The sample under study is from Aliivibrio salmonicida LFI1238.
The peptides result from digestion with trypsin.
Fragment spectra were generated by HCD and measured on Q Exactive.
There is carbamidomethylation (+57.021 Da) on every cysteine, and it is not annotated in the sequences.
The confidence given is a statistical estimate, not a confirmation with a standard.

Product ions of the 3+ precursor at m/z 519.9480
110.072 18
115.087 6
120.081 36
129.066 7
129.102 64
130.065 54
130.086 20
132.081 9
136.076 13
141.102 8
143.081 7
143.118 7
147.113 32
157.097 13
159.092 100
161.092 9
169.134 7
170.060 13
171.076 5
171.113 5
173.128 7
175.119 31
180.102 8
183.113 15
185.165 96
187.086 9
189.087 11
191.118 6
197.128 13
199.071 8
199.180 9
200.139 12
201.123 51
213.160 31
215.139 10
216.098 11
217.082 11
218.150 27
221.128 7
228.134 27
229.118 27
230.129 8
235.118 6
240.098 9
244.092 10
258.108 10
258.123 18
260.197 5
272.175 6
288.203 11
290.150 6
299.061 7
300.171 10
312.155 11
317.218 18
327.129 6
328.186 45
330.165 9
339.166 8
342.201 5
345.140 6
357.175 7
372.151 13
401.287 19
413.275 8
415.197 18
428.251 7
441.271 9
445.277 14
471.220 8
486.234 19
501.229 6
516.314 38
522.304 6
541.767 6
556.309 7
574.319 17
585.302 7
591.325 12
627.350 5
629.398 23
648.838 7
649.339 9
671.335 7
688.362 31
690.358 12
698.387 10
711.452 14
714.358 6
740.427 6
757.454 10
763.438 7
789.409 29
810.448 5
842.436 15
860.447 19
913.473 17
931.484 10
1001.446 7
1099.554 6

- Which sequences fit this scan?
  VIDIWAATNEQVAK
Estimated confidence: 99%
Competing matches: -

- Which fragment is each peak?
  internal-AA-CO 115.09; y1-H2O 129.10; y1-NH3 130.09; internal-AA 143.08; internal-VA-CO 143.12; y1 147.11; immonium W 159.09; internal-VA 171.11; a2 185.17; y2-H2O 200.14; y2-NH3 201.12; b2 213.16; internal-TN 216.10; y2 218.15; internal-QV 228.13; internal-ID 229.12; internal-WA-CO 230.13; internal-EQ-H2O 240.10; internal-NE 244.09; internal-EQ 258.11; internal-WA 258.12; internal-IW-CO 272.18; internal-IW 300.17; y3 317.22; internal-TNE-H2O 327.13; b3 328.19; internal-EQV-H2O 339.17; internal-IDI 342.20; internal-TNE 345.14; internal-EQV 357.18; internal-NEQ 372.15; a4 413.28; internal-DIW 415.20; y4-NH3 428.25; b4 441.27; y4 445.28; internal-NEQV 471.22; internal-DIWA 486.23; y5-H2O 556.31; y5 574.32; b5 627.35; y6-NH3 671.34; y6 688.36; b6 698.39; y7 789.41; y8-H2O 842.44; y8 860.45; y9-H2O 913.47; y9 931.48; y10-H2O 1099.55

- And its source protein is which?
  DNA-directed RNA polymerase subunit beta' (rpoC, B6ENR2), residues 682 to 695.

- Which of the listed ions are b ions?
  b2, b3, b4, b5 and b6.